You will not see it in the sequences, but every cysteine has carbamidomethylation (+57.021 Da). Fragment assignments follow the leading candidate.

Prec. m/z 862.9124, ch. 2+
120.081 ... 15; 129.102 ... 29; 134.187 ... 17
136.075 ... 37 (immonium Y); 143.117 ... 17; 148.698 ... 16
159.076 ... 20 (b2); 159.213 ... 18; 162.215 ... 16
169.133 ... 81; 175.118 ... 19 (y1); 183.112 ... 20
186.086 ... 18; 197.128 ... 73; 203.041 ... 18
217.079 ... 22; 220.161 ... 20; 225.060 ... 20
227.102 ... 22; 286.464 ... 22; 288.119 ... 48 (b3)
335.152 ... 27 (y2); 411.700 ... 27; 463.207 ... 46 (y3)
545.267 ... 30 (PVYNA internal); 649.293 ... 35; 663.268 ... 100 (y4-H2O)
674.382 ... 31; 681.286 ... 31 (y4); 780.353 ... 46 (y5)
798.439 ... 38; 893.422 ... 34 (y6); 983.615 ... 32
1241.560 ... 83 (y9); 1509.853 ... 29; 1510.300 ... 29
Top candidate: TGEPVYNAIVW(+31.99)QCR
Chance of being right: 85%
Could also be: something else, probability 15%
Calculated mass: 1723.7988 Da; Error: +6.6 ppm; Matched intensity: 44%; Bond coverage: 9 of 13; Protein: Glycerol kinase (glpK, E6MJW5)

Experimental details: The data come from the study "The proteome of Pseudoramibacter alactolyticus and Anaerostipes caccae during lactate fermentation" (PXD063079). The study's record names Anaerostipes caccae and Pseudoramibacter alactolyticus. The sample: material: cells; time: mid-exponential phase. Digestion enzyme: trypsin. Peptides were fragmented with HCD and the spectra were recorded on Q Exactive.